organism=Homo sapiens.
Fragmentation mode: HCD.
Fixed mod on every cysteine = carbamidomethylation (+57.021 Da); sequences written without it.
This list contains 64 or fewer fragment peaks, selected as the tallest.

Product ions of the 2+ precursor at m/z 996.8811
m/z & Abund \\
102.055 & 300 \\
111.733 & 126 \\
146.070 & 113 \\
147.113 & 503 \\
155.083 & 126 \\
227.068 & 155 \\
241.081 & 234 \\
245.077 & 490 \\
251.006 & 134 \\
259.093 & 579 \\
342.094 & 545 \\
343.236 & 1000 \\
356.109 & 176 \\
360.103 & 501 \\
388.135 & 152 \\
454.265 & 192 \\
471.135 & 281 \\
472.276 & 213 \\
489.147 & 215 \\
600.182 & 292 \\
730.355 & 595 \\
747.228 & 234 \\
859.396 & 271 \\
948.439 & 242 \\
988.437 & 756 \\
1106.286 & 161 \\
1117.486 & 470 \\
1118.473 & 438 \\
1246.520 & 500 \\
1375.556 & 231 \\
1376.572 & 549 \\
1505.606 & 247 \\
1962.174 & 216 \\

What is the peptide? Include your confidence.
1. EDDEEEEEEEEEEPVK (prob. 99%)

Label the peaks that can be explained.
y(1) +K: 147.11
y(3) +PV: 343.24
y(4) +E: 472.28
y(6) +EE: 730.36
y(7) +E: 859.40
y(8) +E: 988.44
y(9) +E: 1117.49
y(10) +E: 1246.52
y(11) +E: 1375.56
b(2) +ED: 245.08
b(3) +D: 360.10
b(4) +E: 489.15
b(6) +EE: 747.23
y(4)-H2O: 454.27
b(2)-H2O: 227.07
b(3)-H2O: 342.09
b(4)-H2O: 471.14
b(5)-H2O: 600.18
a(1): 102.06
int EE-H2O: 241.08
int EE: 259.09
int EEE: 388.14

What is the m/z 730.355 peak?
m/z 730.355 = y(6); the last 6 residues (EEEPVK), charge 1+.

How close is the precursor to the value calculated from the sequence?
A theoretical m/z of 996.8818 puts the error at -0.7 ppm.

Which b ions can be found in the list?
b2, b3, b4 and b6.

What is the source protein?
Nucleolin (NCL, P19338), residues 259 to 274.